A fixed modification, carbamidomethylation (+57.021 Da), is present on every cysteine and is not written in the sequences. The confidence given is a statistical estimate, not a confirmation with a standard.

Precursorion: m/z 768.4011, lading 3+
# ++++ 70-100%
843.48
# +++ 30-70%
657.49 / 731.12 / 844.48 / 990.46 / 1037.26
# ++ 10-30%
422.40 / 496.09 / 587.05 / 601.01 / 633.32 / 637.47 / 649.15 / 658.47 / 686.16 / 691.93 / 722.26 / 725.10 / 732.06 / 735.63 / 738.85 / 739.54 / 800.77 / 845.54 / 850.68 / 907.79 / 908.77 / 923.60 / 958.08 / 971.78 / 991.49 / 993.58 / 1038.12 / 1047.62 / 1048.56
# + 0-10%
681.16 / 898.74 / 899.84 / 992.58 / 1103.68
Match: MVMQNTERPIIFPLSNPTSK, 99%
PTMs: none
Calculated mass: 2302.1814 Da
Precursor error: +0.0 ppm
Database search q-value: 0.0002
Source protein: Malic enzyme (TCDM_00813, V5DSI1)
Peak annotations:
422.40	y8++
496.09	b8++ or y9++
601.01	b10++
633.32	y6
657.49	y12++ or b11++
691.93	y18+++
731.12	b12++
735.63	y13++
843.48	y8
844.48	y8 isotope
850.68	y15++
907.79	y16++
971.78	y17++
990.46	y9 or b8
1037.26	y18++
1103.68	y10

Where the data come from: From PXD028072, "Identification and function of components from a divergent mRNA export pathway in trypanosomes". The sample is from Trypanosoma cruzi Dm28c. Conditions of this sample: strain: Dm28c; genotype: wild type. Enzyme used for proteolysis: trypsin. MS used: LTQ Orbitrap XL ETD. The fragment scans are low resolution (about ±0.5 m/z).